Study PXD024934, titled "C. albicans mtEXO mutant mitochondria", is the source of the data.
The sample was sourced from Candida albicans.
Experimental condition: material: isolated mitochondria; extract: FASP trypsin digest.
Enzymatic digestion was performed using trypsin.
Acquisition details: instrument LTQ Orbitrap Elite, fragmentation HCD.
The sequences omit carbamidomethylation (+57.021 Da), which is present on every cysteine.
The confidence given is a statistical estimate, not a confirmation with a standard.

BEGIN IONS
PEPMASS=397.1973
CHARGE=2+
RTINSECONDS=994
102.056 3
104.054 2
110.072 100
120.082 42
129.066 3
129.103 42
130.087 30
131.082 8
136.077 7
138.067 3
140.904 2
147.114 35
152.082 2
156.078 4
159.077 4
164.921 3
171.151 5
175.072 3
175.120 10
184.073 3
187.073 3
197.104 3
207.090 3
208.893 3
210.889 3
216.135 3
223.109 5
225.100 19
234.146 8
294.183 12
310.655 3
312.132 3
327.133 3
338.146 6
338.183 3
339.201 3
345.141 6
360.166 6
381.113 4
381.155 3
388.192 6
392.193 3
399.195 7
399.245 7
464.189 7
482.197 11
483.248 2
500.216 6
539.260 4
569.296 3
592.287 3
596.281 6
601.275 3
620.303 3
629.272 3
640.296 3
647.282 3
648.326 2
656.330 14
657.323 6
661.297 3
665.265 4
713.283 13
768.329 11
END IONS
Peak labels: 147.11 [y1 +K], 294.18 [y2 +F], 569.30 [y5 +SST], 656.33 [y6 +S], 225.10 [b2 +HS], 312.13 [b3 +S], 500.22 [b5 +ST], 647.28 [b6 +F], 129.10 [y1-H2O], 130.09 [y1-NH3], 207.09 [b2-H2O], 381.16 [b4-H2O], 629.27 [b6-H2O], 197.10 [a2], 388.19 [p-H2O++], 175.07 [SS internal], 110.07 [Imm-H], 120.08 [Imm-F]
Shortlist:
  HSSSTFK, probability 0.95
PTMs: none
Formula: C34H52N10O12
Backbone bonds with an ion: 5 of 6
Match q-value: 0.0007
Protein's organism: Candida albicans
Cleavage: one end was not made by the enzyme